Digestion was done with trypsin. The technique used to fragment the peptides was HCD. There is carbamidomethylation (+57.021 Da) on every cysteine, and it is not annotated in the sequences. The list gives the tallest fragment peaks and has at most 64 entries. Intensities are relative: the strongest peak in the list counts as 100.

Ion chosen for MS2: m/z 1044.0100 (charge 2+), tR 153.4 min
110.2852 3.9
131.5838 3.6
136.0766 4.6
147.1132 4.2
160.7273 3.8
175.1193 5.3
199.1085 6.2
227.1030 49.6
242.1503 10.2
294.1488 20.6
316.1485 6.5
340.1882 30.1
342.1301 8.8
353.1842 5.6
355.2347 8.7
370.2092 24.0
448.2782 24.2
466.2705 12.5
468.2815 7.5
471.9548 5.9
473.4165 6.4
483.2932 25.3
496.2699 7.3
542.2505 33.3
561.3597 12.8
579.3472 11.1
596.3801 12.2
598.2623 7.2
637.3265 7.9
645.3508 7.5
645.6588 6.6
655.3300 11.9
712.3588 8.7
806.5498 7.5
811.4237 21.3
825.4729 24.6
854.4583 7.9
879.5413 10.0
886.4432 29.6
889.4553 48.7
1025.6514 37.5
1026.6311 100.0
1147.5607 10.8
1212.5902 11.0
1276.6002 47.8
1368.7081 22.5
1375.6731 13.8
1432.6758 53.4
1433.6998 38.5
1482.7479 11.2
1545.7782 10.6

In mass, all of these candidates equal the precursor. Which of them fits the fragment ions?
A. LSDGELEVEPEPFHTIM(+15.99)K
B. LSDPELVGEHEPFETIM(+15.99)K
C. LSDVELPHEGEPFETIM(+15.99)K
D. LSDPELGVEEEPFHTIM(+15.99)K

Answer: D
Matched fragment ions of the b and y series: 6 for A, 12 for B, 5 for C and 15 for D.

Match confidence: 99%
Matched peaks:
1432.6758	y_12
889.4553	y_7
1276.6002	y_10
542.2505	b_5
340.1882	int PEL
886.4432	y_15++
825.4729	y_7-CH4SO
811.4237	b_8
294.1488	y_2
1375.6731	y_11
655.3300	b_6
1147.5607	y_9
1545.7782	y_13
342.1301	int DPE
712.3588	b_7
637.3265	b_6-H2O
645.3508	y_5
316.1485	b_3
147.1132	y_1